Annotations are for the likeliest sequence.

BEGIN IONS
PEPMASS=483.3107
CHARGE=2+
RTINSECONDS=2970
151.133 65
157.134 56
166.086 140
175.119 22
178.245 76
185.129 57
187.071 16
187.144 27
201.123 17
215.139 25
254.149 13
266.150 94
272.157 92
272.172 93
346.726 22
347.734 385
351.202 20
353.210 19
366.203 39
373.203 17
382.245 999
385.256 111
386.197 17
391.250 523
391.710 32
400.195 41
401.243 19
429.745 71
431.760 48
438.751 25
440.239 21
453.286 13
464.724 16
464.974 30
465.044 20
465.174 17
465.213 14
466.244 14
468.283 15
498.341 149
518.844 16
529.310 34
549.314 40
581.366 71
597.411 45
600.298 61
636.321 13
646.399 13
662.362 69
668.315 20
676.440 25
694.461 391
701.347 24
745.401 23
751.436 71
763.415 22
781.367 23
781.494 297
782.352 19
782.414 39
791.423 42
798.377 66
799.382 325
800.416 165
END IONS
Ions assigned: y1 +R at 175.119 | y2 +P at 272.172 | y3 +L at 385.256 | y4 +L at 498.341 | b5 at 468.283 | b6 +L at 581.366 | b7-H2O at 676.440
ID: TPVVALLPR, probable, 85%
PTMs: none
Elemental formula: C45H80N12O11
Precursor error: -0.1 ppm
Explained intensity: 9%
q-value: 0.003
Protein match: Phospholipid-transporting ATPase VB (ATP10B, O94823)
Protein's organism: Homo sapiens
Measured neutral mass: 964.607 Da
Order not shown by the fragments: T1-A5
Another precursor seems to contribute: SPQSTVTVF, charge 2, m/z 483.25; its peaks: y1 at 166.086 | y3 at 366.203 | b6 at 600.298 | b7 at 701.347 | b8 at 800.416

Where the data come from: Material from Homo sapiens was analysed. Experimental condition: material: CD34-enriched hematopoietic progenitor cells from mobilized blood; clinical group: benign (no hematological malignancy); extract: HLA class I peptides (W6/32 immunoaffinity); method: nano-LC-MS/MS, Orbitrap Fusion Lumos, CID, positive. The peptides went into the measurement without being digested by a protease. Dissociation method: CID.